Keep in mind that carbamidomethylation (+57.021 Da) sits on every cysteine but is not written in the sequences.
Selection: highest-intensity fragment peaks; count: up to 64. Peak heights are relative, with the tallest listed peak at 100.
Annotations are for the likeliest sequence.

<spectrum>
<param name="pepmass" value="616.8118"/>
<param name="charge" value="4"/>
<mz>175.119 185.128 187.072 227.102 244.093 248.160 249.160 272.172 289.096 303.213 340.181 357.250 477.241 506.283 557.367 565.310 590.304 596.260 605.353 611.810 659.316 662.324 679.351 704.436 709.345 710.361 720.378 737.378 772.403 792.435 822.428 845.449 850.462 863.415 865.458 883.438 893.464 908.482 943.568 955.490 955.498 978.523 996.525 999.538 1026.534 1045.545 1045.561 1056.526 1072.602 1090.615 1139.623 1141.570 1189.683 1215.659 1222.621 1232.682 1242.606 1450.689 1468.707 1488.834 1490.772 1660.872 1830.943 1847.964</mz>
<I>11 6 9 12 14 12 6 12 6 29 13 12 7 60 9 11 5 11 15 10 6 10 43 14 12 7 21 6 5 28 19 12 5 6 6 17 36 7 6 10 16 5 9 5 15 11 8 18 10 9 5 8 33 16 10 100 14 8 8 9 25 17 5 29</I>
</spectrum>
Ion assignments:
- y(1), 175.119
- y(2), 272.172
- y(4), 506.283
- y(5), 605.353
- y(6), 720.378
- y(7), 883.438
- y(8), 996.525
- y(10), 1222.621
- y(10)++, 611.810
- b(5), 590.304
- b(9), 1026.534
- b(10), 1141.570
- b(11), 1242.606
- b(13), 1468.707
- y(8)-H2O, 978.523
- b(13)-H2O, 1450.689
Top candidate: FGTQRPPELDTPELYDVPHPR
Estimated probability: 0.99
PTMs: none
Formula: C111H166N30O34
Calculated mass: 2463.2183 Da
Precursor mass error: -0.1 ppm
Protein: JmjC domain-containing protein (NEMVEDRAFT_v1g159444, A7RJB5)
Position in protein: 32-52
Measured neutral mass: 2463.218 Da
Stretches of unproven order: F1-R5, P6-L9, P12-E13, P18-H19

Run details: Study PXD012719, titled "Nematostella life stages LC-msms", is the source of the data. In terms of species, the sample is from Nematostella vectensis. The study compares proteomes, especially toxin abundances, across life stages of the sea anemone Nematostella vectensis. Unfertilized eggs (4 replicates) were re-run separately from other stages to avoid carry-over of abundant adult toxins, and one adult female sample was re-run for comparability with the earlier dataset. Digested with trypsin. Which instrument? Q Exactive. Fragment m/z values are singly charged equivalents where a charge could be assigned, and as recorded otherwise.